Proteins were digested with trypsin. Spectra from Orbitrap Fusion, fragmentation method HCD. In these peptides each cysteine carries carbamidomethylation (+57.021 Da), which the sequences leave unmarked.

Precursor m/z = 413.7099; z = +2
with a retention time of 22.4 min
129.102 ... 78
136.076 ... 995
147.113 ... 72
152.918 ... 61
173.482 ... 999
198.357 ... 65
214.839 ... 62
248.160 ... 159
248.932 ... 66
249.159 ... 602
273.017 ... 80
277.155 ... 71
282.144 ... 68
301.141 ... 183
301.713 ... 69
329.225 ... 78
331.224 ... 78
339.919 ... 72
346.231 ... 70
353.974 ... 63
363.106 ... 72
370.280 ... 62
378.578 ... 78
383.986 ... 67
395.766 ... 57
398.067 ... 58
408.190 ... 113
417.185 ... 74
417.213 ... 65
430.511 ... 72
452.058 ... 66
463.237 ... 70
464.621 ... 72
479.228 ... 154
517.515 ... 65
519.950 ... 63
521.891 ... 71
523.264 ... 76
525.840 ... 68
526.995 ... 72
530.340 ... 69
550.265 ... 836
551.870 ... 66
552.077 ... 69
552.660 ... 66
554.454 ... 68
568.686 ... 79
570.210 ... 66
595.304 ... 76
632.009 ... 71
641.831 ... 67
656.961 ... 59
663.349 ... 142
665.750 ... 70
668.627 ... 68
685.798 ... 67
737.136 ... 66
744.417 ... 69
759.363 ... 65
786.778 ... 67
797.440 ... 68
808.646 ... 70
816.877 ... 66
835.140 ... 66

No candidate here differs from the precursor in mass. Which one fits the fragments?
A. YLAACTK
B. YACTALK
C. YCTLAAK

A, namely YLAACTK.

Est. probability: 0.99
Fragment ions: y1 147.113; y2 248.160; y3 408.190; y4 479.228; y5 550.265; y6 663.349; b2 277.155; y1-H2O 129.102; a2 249.159; immonium Y 136.076